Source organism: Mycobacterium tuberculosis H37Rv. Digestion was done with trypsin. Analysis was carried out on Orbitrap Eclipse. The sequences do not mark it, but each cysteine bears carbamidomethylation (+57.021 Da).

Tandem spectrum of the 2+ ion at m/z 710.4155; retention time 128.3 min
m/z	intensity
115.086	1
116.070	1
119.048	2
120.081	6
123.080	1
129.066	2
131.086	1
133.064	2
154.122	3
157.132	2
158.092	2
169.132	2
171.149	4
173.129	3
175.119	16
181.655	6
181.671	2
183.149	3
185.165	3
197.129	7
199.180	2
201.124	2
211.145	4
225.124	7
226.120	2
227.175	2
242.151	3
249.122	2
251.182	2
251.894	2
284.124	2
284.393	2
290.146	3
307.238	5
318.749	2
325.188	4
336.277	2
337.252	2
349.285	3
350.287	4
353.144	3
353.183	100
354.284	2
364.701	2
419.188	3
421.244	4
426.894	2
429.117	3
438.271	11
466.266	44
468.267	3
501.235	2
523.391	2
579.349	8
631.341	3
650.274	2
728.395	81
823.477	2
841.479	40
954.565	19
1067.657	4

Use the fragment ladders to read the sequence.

Converting the precursor at m/z 710.4155 (2+) to neutral mass gives 1418.816 Da.

y fragments, read from the C-terminus, starting with one water and one proton (19.018):
y1 175.119: +156.101 = R
y2 290.146: +115.027 = D
y3 419.188: +129.042 = E
y5 631.341: +212.153 = possibly L/I + V (order not shown)
y6 728.395: +97.054 = P
y7 841.479: +113.084 = L/I
y8 954.565: +113.086 = L/I
y9 1067.657: +113.092 = L/I
End of the y ladder to MH+: 352.17 = a gap, not read here

b ions read from the N-terminal end; the starting point is a proton (1.007):
b? 225.124: +224.117 = a gap, not read here
b? 353.183: +128.059 = Q
b? 466.266: +113.083 = L/I
b? 579.349: +113.083 = L/I

Result: [224.117]QLLLP[212.153]EDR, incomplete where a mass is shown. L is written for L/I.

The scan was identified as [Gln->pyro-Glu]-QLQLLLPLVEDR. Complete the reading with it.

[Gln->pyro-Glu]-QL accounts for the 224.117 gap (calc. 224.116).
LV accounts for the 212.153 gap (calc. 212.152).
Peptide mass: 1418.813 Da (calculated).

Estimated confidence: 99%
Fragment ions: 353.183 b3; 728.395 y6; 466.266 b4; 841.479 y7; 954.565 y8; 175.119 y1; 438.271 a4; 579.349 b5; 197.129 a2; 225.124 b2; 1067.657 y9; 211.145 int(LP); 421.244 y7 2+; 325.188 a3; 242.151 int(LQ); 183.149 int(LP-CO); 631.341 y5; 290.146 y2; 419.188 y3; 501.235 y4-NH3; 364.701 y6 2+; 158.092 y1-NH3; 199.180 int(LL-CO); 227.175 int(LL)